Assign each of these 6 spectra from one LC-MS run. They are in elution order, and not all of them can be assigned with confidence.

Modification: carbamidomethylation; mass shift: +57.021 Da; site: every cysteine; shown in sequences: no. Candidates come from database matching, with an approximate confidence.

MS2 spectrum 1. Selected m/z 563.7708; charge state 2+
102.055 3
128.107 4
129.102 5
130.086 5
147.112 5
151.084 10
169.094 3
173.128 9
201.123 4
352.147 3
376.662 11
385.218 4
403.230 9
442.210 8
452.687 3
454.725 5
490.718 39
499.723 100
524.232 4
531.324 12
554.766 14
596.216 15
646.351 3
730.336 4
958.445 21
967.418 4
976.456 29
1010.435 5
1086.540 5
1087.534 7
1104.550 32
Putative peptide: VTEEDRLDK with a sodium ion in place of a proton (+21.982 Da) (unlocalised)
Est. probability: 90%
What each peak is:
| m/z | ion |
|---|---|
| 102.06 | imm(E) |
| 129.10 | y1-H2O |
| 130.09 | y1-NH3 |
| 147.11 | y1 |
| 173.13 | a2 |
| 201.12 | b2 |
| 352.15 | b3 |
| 376.66 | b6^2+ |
| 385.22 | int DRL |
| 490.72 | b8^2+ |
| 531.32 | y4 |
| 554.77 | prec-H2O^2+ |
| 596.22 | b5 |
| 646.35 | y5 |
| 1010.44 | y8-NH3 |

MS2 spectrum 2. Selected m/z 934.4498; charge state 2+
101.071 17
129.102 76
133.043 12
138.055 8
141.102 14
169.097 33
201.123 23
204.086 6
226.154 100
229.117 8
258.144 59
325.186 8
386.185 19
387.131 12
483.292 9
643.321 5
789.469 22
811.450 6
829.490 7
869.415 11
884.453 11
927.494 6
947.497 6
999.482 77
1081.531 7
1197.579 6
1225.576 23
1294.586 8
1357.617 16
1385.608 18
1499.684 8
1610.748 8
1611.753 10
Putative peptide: DLQTAQRADPECPKPAA
Est. probability: 90%
What each peak is:
| m/z | ion |
|---|---|
| 101.07 | imm(Q) |
| 133.04 | imm(C(cam)) |
| 201.12 | a2 |
| 229.12 | b2 |
| 258.14 | y3 |
| 386.19 | int CPK |
| 387.13 | int PEC |
| 483.29 | y5 |
| 643.32 | y6 |
| 869.42 | y8 |
| 884.45 | b8 |
| 999.48 | b9 |
| 1197.58 | a11 |
| 1225.58 | b11 |
| 1357.62 | a12 |
| 1385.61 | b12 |
| 1610.75 | b14 |
| 1611.75 | b14 iso1 |

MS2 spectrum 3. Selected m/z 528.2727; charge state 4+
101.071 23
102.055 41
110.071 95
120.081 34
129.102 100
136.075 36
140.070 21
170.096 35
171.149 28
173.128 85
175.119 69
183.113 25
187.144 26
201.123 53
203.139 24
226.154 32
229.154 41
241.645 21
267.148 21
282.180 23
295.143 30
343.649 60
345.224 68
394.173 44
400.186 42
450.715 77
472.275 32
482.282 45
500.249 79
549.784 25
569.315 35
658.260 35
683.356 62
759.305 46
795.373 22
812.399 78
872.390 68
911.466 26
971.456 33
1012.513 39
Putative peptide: M[Oxidation]RPSTD[Dehydrated]TLVVTVENSHGLR
Est. probability: 65%
Alternative assignments: M[Oxidation]RPS[Dehydrated]TDTLVVTVENSHGLR - 5%; MRP[Oxidation]STD[Dehydrated]TLVVTVENSHGLR - 5%; M[Oxidation]RPST[Dehydrated]DTLVVTVENSHGLR - 5%
What each peak is for the first candidate:
| m/z | ion |
|---|---|
| 102.06 | imm(E) |
| 110.07 | imm(H) |
| 173.13 | int VT-CO |
| 175.12 | y1 |
| 183.11 | int VT-H2O |
| 201.12 | int VT |
| 241.65 | y4^2+ |
| 295.14 | b5^2+ |
| 343.65 | b6^2+ |
| 345.22 | y3 |
| 394.17 | b7^2+ |
| 450.72 | b8^2+ |
| 482.28 | y4 |
| 500.25 | b9^2+ |
| 549.78 | b10^2+ |
| 569.32 | y5 |
| 683.36 | y6 |
| 795.37 | y7-NH3 |
| 812.40 | y7 |
| 911.47 | y8 |
| 1012.51 | y9 |

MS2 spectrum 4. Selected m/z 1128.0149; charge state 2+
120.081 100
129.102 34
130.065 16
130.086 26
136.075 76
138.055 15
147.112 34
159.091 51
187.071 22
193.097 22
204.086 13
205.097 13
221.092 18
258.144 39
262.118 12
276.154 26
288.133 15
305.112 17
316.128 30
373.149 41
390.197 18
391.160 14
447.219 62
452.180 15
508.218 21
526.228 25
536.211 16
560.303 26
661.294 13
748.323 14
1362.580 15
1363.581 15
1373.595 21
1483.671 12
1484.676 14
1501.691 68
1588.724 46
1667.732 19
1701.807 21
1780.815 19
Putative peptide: EGFGYLSPTGTTEFWLGNEK and a sodium ion in place of a proton (+21.982 Da), position not fixed by the fragments
Est. probability: 90%
What each peak is:
| m/z | ion |
|---|---|
| 120.08 | imm(F) |
| 129.10 | y1-H2O |
| 130.09 | y1-NH3 |
| 136.08 | imm(Y) |
| 147.11 | y1 |
| 159.09 | imm(W) |
| 187.07 | b2 |
| 193.10 | int GY-CO |
| 205.10 | int GF |
| 221.09 | int GY |
| 258.14 | y2-H2O |
| 262.12 | int GFG |
| 276.15 | y2 |
| 316.13 | b3-H2O |
| 373.15 | b4-H2O |
| 390.20 | y3 |
| 391.16 | b4 |
| 447.22 | y4 |
| 536.21 | b5-H2O |
| 560.30 | y5 |
| 1362.58 | b13 |
| 1363.58 | b13 iso1 |
| 1483.67 | y13-H2O |
| 1484.68 | y13-NH3 |
| 1501.69 | y13 |
| 1588.72 | y14 |
| 1701.81 | y15 |

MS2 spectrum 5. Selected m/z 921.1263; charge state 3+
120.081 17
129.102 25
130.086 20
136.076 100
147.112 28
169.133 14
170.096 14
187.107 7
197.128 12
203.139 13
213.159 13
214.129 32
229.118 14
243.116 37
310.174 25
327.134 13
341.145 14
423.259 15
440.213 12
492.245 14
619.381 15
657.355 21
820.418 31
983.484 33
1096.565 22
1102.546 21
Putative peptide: KAESAAVYYLVLDVEESDCPVLYK
Est. probability: 90%
What each peak is:
| m/z | ion |
|---|---|
| 129.10 | y1-H2O |
| 130.09 | y1-NH3 |
| 136.08 | imm(Y) |
| 147.11 | y1 |
| 169.13 | int PV-CO |
| 197.13 | int PV |
| 213.16 | int LV |
| 229.12 | int LD |
| 310.17 | y2 |
| 327.13 | int YY |
| 423.26 | y3 |
| 492.25 | b9^2+ |
| 619.38 | y5 |
| 657.36 | b7 |
| 820.42 | b8 |
| 983.48 | b9 |
| 1096.57 | b10 |
| 1102.55 | y18^2+ |

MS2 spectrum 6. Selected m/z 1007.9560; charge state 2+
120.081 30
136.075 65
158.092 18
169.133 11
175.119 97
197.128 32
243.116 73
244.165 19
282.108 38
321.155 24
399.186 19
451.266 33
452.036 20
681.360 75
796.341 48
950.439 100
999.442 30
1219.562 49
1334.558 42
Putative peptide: DSPVLFDFFEDTELYR with a sodium ion in place of a proton (+21.982 Da) (unlocalised)
Est. probability: 40%
What each peak is:
| m/z | ion |
|---|---|
| 120.08 | imm(F) |
| 136.08 | imm(Y) |
| 158.09 | y1-NH3 |
| 169.13 | int PV-CO |
| 175.12 | y1 |
| 197.13 | int PV |
| 282.11 | b3-H2O |
| 321.16 | y2-NH3 |
| 399.19 | b4 |
| 451.27 | y3 |
| 681.36 | y5 |
| 796.34 | b7 |
| 950.44 | y15^2+ |
| 999.44 | prec-NH3^2+ |
| 1219.56 | y9 |
| 1334.56 | b11 |

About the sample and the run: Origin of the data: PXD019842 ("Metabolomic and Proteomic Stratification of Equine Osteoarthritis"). This sample is of Equus caballus origin. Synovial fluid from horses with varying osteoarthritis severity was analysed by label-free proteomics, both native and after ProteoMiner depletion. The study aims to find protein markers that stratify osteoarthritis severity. Sample conditions: material: synovial fluid; extract: ProteoMiner depleted. Protein digestion was performed with trypsin. Instrument for these spectra: Q Exactive.